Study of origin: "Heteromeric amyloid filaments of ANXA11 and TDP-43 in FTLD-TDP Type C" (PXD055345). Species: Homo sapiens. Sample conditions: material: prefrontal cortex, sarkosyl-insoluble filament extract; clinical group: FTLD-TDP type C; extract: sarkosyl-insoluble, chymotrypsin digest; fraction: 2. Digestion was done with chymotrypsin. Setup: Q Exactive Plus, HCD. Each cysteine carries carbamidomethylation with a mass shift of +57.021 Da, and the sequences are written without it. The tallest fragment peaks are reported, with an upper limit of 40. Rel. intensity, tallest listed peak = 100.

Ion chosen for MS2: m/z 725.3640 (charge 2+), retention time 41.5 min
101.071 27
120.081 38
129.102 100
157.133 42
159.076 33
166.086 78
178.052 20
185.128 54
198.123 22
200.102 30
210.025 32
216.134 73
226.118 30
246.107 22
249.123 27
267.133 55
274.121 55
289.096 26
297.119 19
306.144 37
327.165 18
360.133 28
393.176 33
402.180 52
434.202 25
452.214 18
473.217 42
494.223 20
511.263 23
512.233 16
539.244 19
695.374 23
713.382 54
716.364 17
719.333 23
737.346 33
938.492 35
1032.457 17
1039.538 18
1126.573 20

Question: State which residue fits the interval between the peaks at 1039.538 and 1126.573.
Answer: The residue matching the gap of 87.035 is serine (S), residue mass 87.032.

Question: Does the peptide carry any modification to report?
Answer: The answer is no.

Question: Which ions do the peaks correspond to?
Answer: 166.086 (y1) | 267.133 (y2) | 512.233 (y5) | 737.346 (y7) | 185.128 (b2) | 713.382 (b7) | 938.492 (b9) | 1039.538 (b10) | 1126.573 (b11) | 249.123 (y2-H2O) | 306.144 (y3-H2O) | 393.176 (y4-H2O) | 494.223 (y5-H2O) | 719.333 (y7-H2O) | 1032.457 (y10-H2O) | 695.374 (b7-H2O) | 511.263 (b10-H2O²⁺) | 157.133 (a2) | 716.364 (p-H2O²⁺) | 159.076 (int. AS) | 198.123 (int. PQ-CO) | 216.134 (int. SK) | 226.118 (int. PQ) | 246.107 (int. TSG) | 327.165 (int. TPQ) | 539.244 (int. PDTPQ) | 101.071 (immonium Q) | 120.081 (immonium F)

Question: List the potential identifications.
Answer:
  LASKPDTPQTSGTF (99%)